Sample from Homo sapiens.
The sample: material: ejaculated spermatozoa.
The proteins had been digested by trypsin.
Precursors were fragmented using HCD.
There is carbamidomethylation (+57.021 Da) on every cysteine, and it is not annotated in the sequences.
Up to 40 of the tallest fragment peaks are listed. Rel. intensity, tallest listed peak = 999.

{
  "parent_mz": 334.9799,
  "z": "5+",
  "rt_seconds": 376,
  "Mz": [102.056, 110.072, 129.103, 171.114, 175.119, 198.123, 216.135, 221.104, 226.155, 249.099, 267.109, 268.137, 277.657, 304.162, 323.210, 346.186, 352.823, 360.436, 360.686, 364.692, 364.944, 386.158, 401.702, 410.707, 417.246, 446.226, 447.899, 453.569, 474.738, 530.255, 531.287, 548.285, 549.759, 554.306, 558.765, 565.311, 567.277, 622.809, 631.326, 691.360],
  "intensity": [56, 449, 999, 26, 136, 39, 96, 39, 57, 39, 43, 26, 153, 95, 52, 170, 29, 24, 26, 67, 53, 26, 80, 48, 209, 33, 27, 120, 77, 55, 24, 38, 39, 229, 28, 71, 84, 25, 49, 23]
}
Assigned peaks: 175.119 [y1]; 304.162 [y2]; 417.246 [y3]; 554.306 [y4]; 277.657 [y4++]; 691.360 [y5]; 346.186 [y5++]; 410.707 [y6++]; 446.226 [y7++]; 474.738 [y8++]; 567.277 [y10++]; 631.326 [y11++]; 453.569 [y12+++]; 216.135 [b2]; 401.702 [y6-H2O++]; 530.255 [y9-NH3++]; 558.765 [y10-NH3++]; 622.809 [y11-NH3++]; 198.123 [b2-H2O]; 226.155 [int. KP]; 249.099 [int. EH-H2O]; 267.109 [int. EH]; 323.210 [int. KPP]; 565.311 [int. PPKGQG]; 102.056 [E immonium]; 110.072 [H immonium]
Shortlist: {"SKPPKGQGAEHHLER": 0.99}
Modifications: none; Formula: C71H115N25O22; Backbone bonds with an ion: 12 of 14; From protein: Cilia- and flagella-associated protein 53 (CFAP53, Q96M91); Position in protein: 25-39; Taxon: Homo sapiens; Measured neutral mass: 1669.863 Da